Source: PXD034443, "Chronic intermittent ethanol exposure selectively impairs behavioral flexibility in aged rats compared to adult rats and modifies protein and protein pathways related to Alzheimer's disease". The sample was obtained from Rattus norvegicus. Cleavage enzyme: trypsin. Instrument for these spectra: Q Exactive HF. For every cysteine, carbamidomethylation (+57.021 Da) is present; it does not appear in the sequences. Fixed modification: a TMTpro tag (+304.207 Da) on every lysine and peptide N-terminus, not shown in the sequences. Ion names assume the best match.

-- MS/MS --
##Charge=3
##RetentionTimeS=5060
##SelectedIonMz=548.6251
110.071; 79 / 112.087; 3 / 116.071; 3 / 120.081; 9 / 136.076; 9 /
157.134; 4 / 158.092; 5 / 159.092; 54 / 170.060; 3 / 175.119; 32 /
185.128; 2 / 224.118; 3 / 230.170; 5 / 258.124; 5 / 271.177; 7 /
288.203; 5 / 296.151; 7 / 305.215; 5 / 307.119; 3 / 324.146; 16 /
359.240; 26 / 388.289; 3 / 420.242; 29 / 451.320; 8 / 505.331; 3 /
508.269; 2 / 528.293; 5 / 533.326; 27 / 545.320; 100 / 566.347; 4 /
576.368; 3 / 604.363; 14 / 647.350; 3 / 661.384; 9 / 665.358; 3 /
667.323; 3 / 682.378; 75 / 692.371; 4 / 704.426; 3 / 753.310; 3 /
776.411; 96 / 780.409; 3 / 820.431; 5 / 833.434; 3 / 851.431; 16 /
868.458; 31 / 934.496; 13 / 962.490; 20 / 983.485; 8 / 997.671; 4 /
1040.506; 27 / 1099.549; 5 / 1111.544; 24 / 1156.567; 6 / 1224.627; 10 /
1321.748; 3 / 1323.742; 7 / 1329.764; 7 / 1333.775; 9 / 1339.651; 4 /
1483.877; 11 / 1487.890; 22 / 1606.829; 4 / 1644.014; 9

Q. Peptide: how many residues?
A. Its length is 11 residues.

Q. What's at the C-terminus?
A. Arginine, i.e. R.

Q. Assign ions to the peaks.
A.
| m/z | ion |
|---|---|
| 175.12 | y1 +R |
| 288.20 | y2 +L |
| 359.24 | y3 +A |
| 545.32 | y4 +W |
| 682.38 | y5 +H |
| 868.46 | y6 +W |
| 983.49 | y7 +D |
| 1040.51 | y8 +G |
| 1111.54 | y9 +A |
| 1224.63 | y10 +L |
| 420.24 | b1 +D |
| 533.33 | b2 +L |
| 604.36 | b3 +A |
| 661.38 | b4 +G |
| 776.41 | b5 +D |
| 962.49 | b6 +W |
| 1099.55 | b7 +H |
| 158.09 | y1-NH3 |
| 271.18 | y2-NH3 |
| 528.29 | y4-NH3 |
| 665.36 | y5-NH3 |
| 851.43 | y6-NH3 |
| 505.33 | a2 |
| 576.37 | a3 |
| 934.50 | a6 |
| 157.13 | LA-CO internal |
| 185.13 | LA internal |
| 258.12 | WA internal |
| 296.15 | WH-CO internal |
| 324.15 | WH internal |
| 508.27 | HWAL internal |
| 110.07 | Imm-H |
| 112.09 | Imm-R-NH3 |
| 159.09 | Imm-W |
| 305.22 | whole tag |

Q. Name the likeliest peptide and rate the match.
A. DLAGDWHWALR - confident